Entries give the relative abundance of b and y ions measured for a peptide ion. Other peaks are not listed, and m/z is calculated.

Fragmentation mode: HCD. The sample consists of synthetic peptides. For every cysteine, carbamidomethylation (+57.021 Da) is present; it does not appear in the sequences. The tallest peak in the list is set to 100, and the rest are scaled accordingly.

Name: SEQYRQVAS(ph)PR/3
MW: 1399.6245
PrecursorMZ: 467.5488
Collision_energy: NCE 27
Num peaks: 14
175.119 11 y1
217.082 47 b2
272.172 100 y2
332.656 3 b5++
345.140 9 b3
396.685 5 b6++
439.170 6 y3
447.221 10 y7++
510.207 13 y4
528.753 34 y8++
592.782 70 y9++
657.304 10 y10++
664.305 4 b5
792.363 8 b6

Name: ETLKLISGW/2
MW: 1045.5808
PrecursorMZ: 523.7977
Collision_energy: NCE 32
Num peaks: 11
205.097 100 y1
231.098 8 b2
262.119 74 y2
344.182 3 b3
349.151 23 y3
472.277 3 b4
585.361 15 b5
698.445 8 b6
703.414 22 y6
816.498 18 y7
842.498 7 b8

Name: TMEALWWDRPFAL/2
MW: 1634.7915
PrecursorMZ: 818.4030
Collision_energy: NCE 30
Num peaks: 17
132.102 16 y1
203.139 4 y2
233.095 40 b2
362.138 35 b3
433.175 39 b4
447.260 9 y4
546.259 14 b5
603.361 21 y5
717.337 19 b11++
718.388 32 y6
752.856 39 b12++
904.468 86 y7
1090.547 100 y8
1189.546 12 b9
1203.631 30 y9
1274.668 19 y10
1403.711 18 y11

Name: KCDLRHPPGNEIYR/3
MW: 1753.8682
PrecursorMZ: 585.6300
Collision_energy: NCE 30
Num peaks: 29
175.119 14 y1
289.133 3 b2
337.176 3 b5++
338.182 2 y2
404.160 7 b3
405.706 11 b6++
424.717 15 y7++
451.266 4 y3
454.232 12 b7++
473.243 100 y8++
502.758 2 b8++
517.244 2 b4
531.269 1 b9++
541.773 4 y9++
588.291 2 b10++
619.823 2 y10++
652.812 6 b11++
673.345 7 b5
676.365 35 y11++
694.352 3 y5
709.354 7 b12++
733.879 22 y12++
751.373 9 y6
790.886 3 b13++
810.404 32 b6
813.894 63 y13++
848.426 27 y7
945.479 12 y8
1082.538 2 y9

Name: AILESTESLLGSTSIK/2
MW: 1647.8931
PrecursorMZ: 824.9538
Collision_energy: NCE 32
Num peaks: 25
147.113 11 y1
185.128 100 b2
260.197 8 y2
298.213 43 b3
347.229 14 y3
427.255 18 b4
448.277 18 y4
514.287 5 b5
535.309 23 y5
592.330 91 y6
615.335 2 b6
676.351 5 y13++
705.414 63 y7
732.893 1 y14++
744.377 2 b7
818.498 29 y8
831.409 2 b8
905.530 69 y9
944.494 2 b9
1034.573 43 y10
1057.578 3 b10
1135.620 47 y11
1222.652 98 y12
1351.695 57 y13
1464.779 30 y14

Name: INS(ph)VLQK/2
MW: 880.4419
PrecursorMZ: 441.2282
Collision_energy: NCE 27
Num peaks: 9
147.113 100 y1
228.134 26 b2
244.166 48 y4++
275.171 29 y2
384.686 15 y6++
388.255 42 y3
487.324 21 y4
654.322 49 y5
768.365 95 y6

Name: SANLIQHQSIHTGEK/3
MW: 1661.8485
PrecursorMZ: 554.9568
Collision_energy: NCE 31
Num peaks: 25
147.113 5 y1
159.076 30 b2
273.119 19 b3
286.145 3 y5++
333.177 7 y3
386.203 11 b4
434.225 13 y4
499.287 1 b5
518.762 32 y9++
546.793 6 b10++
571.283 14 y5
582.791 14 y10++
615.323 2 b11++
639.333 65 y11++
684.367 5 y6
694.357 3 b13++
695.875 40 y12++
752.897 100 y13++
758.879 4 b14++
771.400 16 y7
788.416 10 y14++
899.458 14 y8
1036.517 18 y9
1164.576 6 y10
1277.660 2 y11

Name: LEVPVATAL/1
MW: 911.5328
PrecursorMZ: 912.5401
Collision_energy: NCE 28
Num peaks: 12
203.139 3 y2
243.134 14 b2
304.187 2 y3
342.202 12 b3
375.224 6 y4
439.255 13 b4
538.324 10 b5
571.345 100 y6
609.361 20 b6
670.413 13 y7
710.408 13 b7
781.445 11 b8

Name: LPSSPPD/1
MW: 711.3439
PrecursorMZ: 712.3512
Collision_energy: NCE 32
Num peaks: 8
211.144 4 b2
231.098 18 y2
298.176 2 b3
328.150 100 y3
385.208 5 b4
415.182 7 y4
482.261 2 b5
599.267 7 y6

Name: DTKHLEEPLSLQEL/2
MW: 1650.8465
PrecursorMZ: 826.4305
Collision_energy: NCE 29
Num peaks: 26
132.102 31 y1
217.082 3 b2
261.145 11 y2
345.177 2 b3
389.203 37 y3
427.206 5 b7++
475.733 13 b8++
482.236 9 b4
502.287 9 y4
532.275 22 b9++
575.791 61 b10++
589.319 7 y5
595.320 25 b5
632.333 40 b11++
696.362 80 b12++
724.362 40 b6
760.883 56 b13++
799.456 38 y7
853.405 100 b7
928.499 5 y8
950.458 7 b8
1063.542 52 b9
1150.574 43 b10
1263.658 41 b11
1307.684 5 y11
1391.717 11 b12

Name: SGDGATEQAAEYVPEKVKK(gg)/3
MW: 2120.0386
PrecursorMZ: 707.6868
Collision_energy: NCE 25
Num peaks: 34
145.061 9 b2
260.088 17 b3
261.156 9 y1
317.109 8 b4
388.146 17 b5
389.251 6 y2
421.758 24 y6++
471.293 4 y7++
488.319 3 y3
489.194 5 b6
552.824 3 y8++
616.414 1 y4
617.346 3 y9++
618.237 3 b7
652.864 12 y10++
688.383 20 y11++
745.457 2 y5
746.295 3 b8
752.412 29 y12++
816.933 41 y13++
842.509 65 y6
867.457 100 y14++
888.369 3 b10
902.976 20 y15++
931.486 35 y16++
941.578 8 y7
989.000 12 y17++
1017.412 7 b11
1104.641 9 y8
1180.475 5 b12
1233.684 4 y9
1279.544 1 b13
1304.721 3 y10
1375.758 3 y11

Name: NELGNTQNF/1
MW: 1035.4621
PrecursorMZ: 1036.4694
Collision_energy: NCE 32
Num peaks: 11
166.086 10 y1
244.093 100 b2
280.129 19 y2
357.177 65 b3
408.188 17 y3
414.198 26 b4
509.235 13 y4
528.241 21 b5
629.289 33 b6
757.348 8 b7
793.384 11 y7